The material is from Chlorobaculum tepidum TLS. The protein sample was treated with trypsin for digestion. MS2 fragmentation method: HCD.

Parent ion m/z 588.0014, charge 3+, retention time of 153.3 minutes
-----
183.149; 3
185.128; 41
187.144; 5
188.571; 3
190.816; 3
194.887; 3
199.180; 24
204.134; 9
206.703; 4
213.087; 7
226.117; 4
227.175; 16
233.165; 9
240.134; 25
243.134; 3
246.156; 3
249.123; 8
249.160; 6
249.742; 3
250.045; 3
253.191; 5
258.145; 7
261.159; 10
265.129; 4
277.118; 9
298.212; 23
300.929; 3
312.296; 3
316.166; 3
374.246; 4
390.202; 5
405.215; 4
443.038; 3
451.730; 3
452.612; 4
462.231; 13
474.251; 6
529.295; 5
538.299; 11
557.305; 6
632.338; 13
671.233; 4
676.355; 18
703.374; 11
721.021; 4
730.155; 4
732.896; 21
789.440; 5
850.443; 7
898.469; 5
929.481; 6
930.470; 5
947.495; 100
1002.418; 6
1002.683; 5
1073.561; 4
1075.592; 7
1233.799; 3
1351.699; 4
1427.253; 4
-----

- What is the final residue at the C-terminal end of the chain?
  It is lysine (K).

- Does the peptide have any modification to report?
  No.

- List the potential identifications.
  1. ALLLFEKPFAGINGSGK (very high, 99%)

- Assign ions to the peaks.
  204.134 y2 +GK, 462.231 y5 +NGS, 632.338 y7 +GI, 703.374 y8 +A, 850.443 y9 +F, 947.495 y10 +P, 474.251 y10 2+, 1075.592 y11 +K, 538.299 y11 2+, 1351.699 y13 +FE, 676.355 y13 2+, 732.896 y14 2+ +L, 789.440 y15 2+ +L, 185.128 b2 +AL, 298.212 b3 +L, 557.305 y6-H2O, 929.481 y10-H2O, 930.470 y10-NH3, 529.295 y11-H2O 2+, 199.180 internal LL-CO, 227.175 internal LL, 233.165 internal LF-CO, 240.134 internal EK-H2O, 249.123 internal FE-CO, 258.145 internal EK, 261.159 internal LF, 277.118 internal FE, 316.166 internal PFA, 374.246 internal LLF, 390.202 internal LFE, 405.215 internal FEK

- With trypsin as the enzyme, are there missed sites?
  Missed cleavages: none.

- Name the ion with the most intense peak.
  Peak at m/z 947.495, assigned y10: the last 10 residues (PFAGINGSGK), charge 1+.

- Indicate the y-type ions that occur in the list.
  y2, y5, y7, y8, y9, y10, y11, y13, y14 and y15.

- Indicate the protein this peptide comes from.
  Glutamine synthetase (glnA, Q8KCK4), residues 312 to 328.